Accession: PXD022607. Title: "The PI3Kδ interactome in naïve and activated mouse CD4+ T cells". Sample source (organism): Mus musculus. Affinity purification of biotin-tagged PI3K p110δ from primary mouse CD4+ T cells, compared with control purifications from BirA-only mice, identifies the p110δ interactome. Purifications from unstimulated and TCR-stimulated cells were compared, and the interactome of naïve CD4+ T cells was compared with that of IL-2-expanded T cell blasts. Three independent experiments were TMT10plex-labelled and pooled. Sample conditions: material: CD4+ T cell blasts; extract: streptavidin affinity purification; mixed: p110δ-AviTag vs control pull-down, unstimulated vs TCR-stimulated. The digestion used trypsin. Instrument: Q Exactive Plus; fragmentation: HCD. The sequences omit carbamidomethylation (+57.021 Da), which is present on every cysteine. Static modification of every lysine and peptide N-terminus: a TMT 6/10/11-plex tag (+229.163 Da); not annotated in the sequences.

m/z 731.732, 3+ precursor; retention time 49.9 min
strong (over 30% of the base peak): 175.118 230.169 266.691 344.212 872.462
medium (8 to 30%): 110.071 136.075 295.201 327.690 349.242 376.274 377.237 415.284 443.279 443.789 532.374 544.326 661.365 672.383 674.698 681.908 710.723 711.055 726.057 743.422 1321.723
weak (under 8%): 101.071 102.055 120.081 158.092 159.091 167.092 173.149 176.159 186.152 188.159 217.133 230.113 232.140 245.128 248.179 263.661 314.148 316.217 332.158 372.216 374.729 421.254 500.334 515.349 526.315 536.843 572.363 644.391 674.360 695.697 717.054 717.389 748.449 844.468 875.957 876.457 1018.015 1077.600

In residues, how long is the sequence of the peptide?
It has 15 residues.

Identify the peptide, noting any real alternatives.
NVTQAEPFSLETDKR
Certainty: 0.99

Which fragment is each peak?
230.169 (cleaved tag), 266.691 (y2(2+)), 344.212 (b1), 175.118 (y1), 872.462 (b6), 532.374 (y2), 661.365 (y9(2+)), 443.279 (b2), 672.383 (b4), 743.422 (b5), 726.057 (p-NH3(3+)), 1321.723 (y9), 544.326 (b3), 415.284 (a2), 316.217 (a1), 217.133 (internal PF-CO), 876.457 (y13(2+)+i), 102.055 (imm. E), 101.071 (imm. Q), 120.081 (imm. F), 844.468 (a6), 314.148 (internal PFS-H2O), 158.092 (y1-NH3), 230.113 (internal TQ), 374.729 (y4(2+)), 526.315 (b3-H2O), 332.158 (internal PFS), 875.957 (y13(2+)), 515.349 (y2-NH3), 245.128 (internal PF), 748.449 (y4), 644.391 (a4), 1077.600 (y7)

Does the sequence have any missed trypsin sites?
Missed cleavage count: 1; located after K14.

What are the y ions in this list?
y1, y2, y4, y7, y9 and y13.

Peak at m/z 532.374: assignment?
The peak at m/z 532.374 belongs to y2, i.e. the last 2 residues (KR), charge 1+.